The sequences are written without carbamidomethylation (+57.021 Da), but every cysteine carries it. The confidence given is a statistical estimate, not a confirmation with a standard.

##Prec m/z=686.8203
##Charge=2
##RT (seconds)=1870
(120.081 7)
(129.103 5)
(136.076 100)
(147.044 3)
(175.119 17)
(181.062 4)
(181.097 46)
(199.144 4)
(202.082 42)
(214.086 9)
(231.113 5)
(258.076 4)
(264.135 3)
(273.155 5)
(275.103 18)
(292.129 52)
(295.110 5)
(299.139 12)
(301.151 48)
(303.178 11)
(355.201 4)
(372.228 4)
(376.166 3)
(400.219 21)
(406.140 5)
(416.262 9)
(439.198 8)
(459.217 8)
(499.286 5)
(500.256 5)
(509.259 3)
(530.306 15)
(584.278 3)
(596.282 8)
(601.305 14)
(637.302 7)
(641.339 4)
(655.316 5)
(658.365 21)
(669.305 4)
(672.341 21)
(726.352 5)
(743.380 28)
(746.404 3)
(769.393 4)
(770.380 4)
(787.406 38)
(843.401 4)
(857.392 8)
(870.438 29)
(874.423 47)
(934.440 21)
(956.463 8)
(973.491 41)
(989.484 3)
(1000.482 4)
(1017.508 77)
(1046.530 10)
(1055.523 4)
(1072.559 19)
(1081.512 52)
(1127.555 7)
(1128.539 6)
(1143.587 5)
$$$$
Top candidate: YQFM[Oxidation]EQNLQR [99%]
Formula: C59H89N17O19S; Matched intensity: 50%; From protein: Prefoldin subunit 3 (SMACR_03704, A0A8S9A2M7); Residues: 59-68; Species: Sordaria macrospora; Residues whose order the peaks leave open: Y1-Q2
Peak assignments: 175.119 = y1; 303.178 = y2; 416.262 = y3; 530.306 = y4; 658.365 = y5; 787.406 = y6; 934.440 = y7; 1081.512 = y8; 292.129 = b2; 439.198 = b3; 641.339 = y5-NH3; 769.393 = y6-H2O; 770.380 = y6-NH3; 870.438 = y7-CH4SO; 1017.508 = y8-CH4SO; 596.282 = y9-H2O 2+; 275.103 = b2-NH3; 264.135 = a2; 120.081 = imm. F; 136.076 = imm. Y

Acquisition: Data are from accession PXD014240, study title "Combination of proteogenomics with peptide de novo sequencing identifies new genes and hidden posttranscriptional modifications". The analysed material came from Sordaria macrospora. The sample: strain: R19027 (wild type); genotype: wild type; genome: PRJNA391581; material: mycelium; time: 7 days; medium: BMM liquid medium; method: trypsin digestion, pH 8. enzyme=trypsin.